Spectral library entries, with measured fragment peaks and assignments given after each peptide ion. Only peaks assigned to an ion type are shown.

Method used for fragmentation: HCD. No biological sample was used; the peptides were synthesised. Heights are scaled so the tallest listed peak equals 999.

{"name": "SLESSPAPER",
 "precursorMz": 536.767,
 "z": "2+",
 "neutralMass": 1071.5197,
 "MZ": [872.412, 854.402, 743.370, 725.360, 656.338, 569.305, 527.763, 504.231, 493.252, 486.220, 484.246, 476.236, 472.254, 436.710, 427.704, 417.199, 401.215, 399.188, 384.193, 330.166, 328.672, 319.667, 312.156, 304.115, 302.172, 286.104, 285.156, 243.134, 225.124, 217.082, 215.139, 201.124, 199.072, 175.119, 173.129],
 "ab": [449, 49, 477, 12, 231, 984, 65, 43, 13, 115, 14, 22, 53, 41, 37, 64, 227, 51, 14, 288, 58, 76, 41, 18, 18, 62, 163, 52, 11, 39, 14, 819, 34, 41, 999],
 "ann": ["y8", "y8-H2O", "y7", "y7-H2O", "y6", "y5", "p-H2O^2+", "b5", "y9^2+", "b5-H2O", "y9-H2O^2+", "a5", "y4", "y8^2+", "y8-H2O^2+", "b4", "y3", "b4-H2O", "y3-NH3", "b3", "y6^2+", "y6-H2O^2+", "b3-H2O", "int ESS", "a3", "int ESS-H2O", "y5^2+", "int LE", "int LE-H2O", "int ES", "int LE-CO", "b2", "int ES-H2O", "y1", "a2"]}
Match probability: 0.99

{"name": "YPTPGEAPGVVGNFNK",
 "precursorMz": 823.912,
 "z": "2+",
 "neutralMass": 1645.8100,
 "MZ": [1285.653, 1268.624, 1188.603, 1131.580, 1002.534, 985.515, 969.468, 931.499, 914.474, 870.403, 834.448, 777.434, 716.325, 688.333, 678.357, 661.330, 645.283, 643.335, 579.288, 562.261, 553.260, 524.282, 522.265, 509.233, 466.255, 452.214, 408.226, 391.196, 390.213, 385.172, 362.171, 355.161, 353.220, 344.160, 325.186, 319.139, 284.124, 271.141, 262.119, 261.155, 261.123, 258.108, 256.129, 254.150, 244.129, 243.144, 238.118, 234.124, 233.128, 226.118, 201.088, 199.108, 181.097, 172.072, 171.113, 155.081, 147.113, 136.076, 130.086, 129.102, 127.087, 120.081],
 "ab": [290, 54, 157, 43, 213, 35, 112, 999, 180, 84, 128, 59, 79, 64, 391, 60, 41, 147, 441, 67, 50, 128, 87, 41, 67, 35, 150, 48, 50, 52, 250, 572, 164, 73, 64, 47, 506, 78, 89, 281, 689, 135, 94, 211, 109, 34, 72, 43, 546, 135, 45, 269, 85, 60, 206, 280, 115, 416, 82, 281, 41, 199],
 "ann": ["y13", "y13-NH3", "y12", "y11", "y10", "y10-NH3", "b10", "y9", "y9-NH3", "b9", "y8", "y7", "b7", "a7", "y6", "y6-NH3", "b6", "y13^2+", "y5", "y5-NH3", "int PTPGEA", "int PGVVGN", "y4", "int PGEAPG", "y9^2+", "int PGEAP", "y3", "y3-NH3", "y3-H2O", "int TPGE", "b3", "int PGEA", "int PGVV", "b3-H2O", "int APGV", "int GNF", "int PGE", "int VGN", "int NF", "y2", "b2", "int GEA", "int TPG", "int PGV", "y2-NH3", "y2-H2O", "int TPG-H2O", "int NF-CO", "a2", "int APG", "int EA", "int PT", "int PT-H2O", "int GN", "int PT-CO", "int PG", "y1", "imm Y", "y1-NH3", "y1-H2O", "int PG-CO", "imm F"]}
Match probability: 0.99

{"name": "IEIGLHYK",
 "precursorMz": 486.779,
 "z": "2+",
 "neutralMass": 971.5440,
 "MZ": [859.467, 841.457, 730.424, 663.382, 635.386, 617.340, 560.319, 471.235, 447.235, 430.237, 429.225, 421.252, 413.239, 365.716, 356.219, 310.176, 308.172, 301.129, 300.154, 292.166, 273.134, 251.150, 243.134, 215.139, 147.113, 130.086, 129.102, 110.071],
 "ab": [450, 145, 999, 17, 13, 512, 64, 76, 280, 17, 24, 198, 22, 75, 11, 127, 159, 90, 13, 13, 27, 20, 754, 892, 42, 18, 21, 89],
 "ann": ["y7", "y7-H2O", "y6", "b6", "a6", "y5", "y4", "int GLHY", "y3", "y7^2+", "y3-H2O", "int IGLH", "b4", "y6^2+", "b3", "y2", "int GLH", "int HY", "int EIG", "y2-H2O", "int HY-CO", "int LH", "b2", "a2", "y1", "y1-NH3", "y1-H2O", "imm H"]}
Match probability: 0.99